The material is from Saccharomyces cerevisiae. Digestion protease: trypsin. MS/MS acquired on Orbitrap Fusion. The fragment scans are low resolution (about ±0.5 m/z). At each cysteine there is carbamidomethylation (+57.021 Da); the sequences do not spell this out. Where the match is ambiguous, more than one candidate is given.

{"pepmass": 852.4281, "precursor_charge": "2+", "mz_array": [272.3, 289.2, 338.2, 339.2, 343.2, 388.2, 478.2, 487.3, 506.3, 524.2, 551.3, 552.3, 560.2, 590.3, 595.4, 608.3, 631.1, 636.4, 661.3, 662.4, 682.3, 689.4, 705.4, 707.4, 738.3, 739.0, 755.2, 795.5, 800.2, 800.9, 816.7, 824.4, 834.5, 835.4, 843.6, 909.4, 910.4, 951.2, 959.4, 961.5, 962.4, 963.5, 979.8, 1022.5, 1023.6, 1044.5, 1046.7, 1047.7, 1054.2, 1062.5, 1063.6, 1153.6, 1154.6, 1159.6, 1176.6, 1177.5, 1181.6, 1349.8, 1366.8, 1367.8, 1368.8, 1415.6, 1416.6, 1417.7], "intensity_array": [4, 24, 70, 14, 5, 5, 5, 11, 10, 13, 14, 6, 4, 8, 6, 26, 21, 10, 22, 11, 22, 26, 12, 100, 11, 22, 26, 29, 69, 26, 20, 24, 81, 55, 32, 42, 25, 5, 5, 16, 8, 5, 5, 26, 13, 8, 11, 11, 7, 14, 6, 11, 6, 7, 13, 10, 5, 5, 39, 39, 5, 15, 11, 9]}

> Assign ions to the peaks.
y(2) +YR 338.2
y(4) +AD 524.2
y(5) +H 661.3
y(6) +Y 824.4
y(7) +H 961.5
y(8) +T 1062.5
y(9) +N 1176.6
b(12) 1366.8
y(4)-18 506.3
y(8)-18 1044.5
y(9)-17 1159.6
y(10)-18^2 636.4
b(12)-17 1349.8
precursor-18^2 843.6
y(5) iso1 662.4
y(7) iso1 962.4
y(8) iso1 1063.6
y(9) iso1 1177.5
b(12) iso1 1367.8

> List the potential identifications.
#1 LSLTLNTHYHADYR | 99%